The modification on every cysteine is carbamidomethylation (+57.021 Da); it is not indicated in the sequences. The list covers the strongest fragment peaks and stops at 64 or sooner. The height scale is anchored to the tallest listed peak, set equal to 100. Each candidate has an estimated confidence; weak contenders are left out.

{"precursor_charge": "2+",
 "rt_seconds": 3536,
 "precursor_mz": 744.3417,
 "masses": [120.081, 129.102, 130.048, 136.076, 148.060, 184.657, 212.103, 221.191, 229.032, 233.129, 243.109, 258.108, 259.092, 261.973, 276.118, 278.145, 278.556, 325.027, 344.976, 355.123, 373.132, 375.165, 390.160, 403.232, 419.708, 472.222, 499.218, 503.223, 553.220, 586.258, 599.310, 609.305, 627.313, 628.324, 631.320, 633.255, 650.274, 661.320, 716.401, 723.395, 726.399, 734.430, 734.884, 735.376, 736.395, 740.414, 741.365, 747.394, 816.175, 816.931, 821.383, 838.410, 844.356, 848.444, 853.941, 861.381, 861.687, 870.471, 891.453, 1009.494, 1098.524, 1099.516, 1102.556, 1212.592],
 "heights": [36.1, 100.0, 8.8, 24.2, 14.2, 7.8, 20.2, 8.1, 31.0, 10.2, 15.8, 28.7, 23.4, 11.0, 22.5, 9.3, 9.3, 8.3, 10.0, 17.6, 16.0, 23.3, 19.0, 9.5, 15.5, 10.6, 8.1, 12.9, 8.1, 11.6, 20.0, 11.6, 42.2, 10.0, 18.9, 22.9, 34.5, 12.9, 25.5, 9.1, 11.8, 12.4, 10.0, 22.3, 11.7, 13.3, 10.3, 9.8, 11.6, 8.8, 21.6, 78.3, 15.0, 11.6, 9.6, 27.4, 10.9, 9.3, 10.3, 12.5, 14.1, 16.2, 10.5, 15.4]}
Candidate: KTSYFPNPYNQE (0.99)
Chemical formula: C68H94N16O22; Monoisotopic mass: 1486.6729 Da; Error: -2.7 ppm; Explained intensity: 50%; Bonds covered: 6 of 11; Taxon: Homo sapiens; Observed mass: 1486.669 Da; Residues the ladder does not order: K1-F5, P6-N7
Annotation: 120.081 (Imm-F); 130.048 (y1-H2O); 136.076 (Imm-Y); 148.060 (y1); 212.103 (int(PN)); 243.109 (int(NQ)); 258.108 (y2-H2O); 259.092 (y2-NH3); 276.118 (y2); 373.132 (y3-NH3); 375.165 (int(NPY)); 390.160 (y3); 419.708 (b7++); 499.218 (int(TSYF)); 503.223 (int(PYNQ)); 553.220 (y4); 586.258 (int(PNPYN)); 609.305 (b5-H2O); 627.313 (b5); 633.255 (y5-NH3); 650.274 (y5); 821.383 (b7-NH3); 838.410 (b7); 844.356 (y7-NH3); 861.381 (y7); 1098.524 (b9)

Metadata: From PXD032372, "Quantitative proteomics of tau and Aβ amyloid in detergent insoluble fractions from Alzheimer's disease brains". organism=Homo sapiens. Proteolytic enzyme: Lys-N. Which instrument and fragmentation? Orbitrap Eclipse and HCD.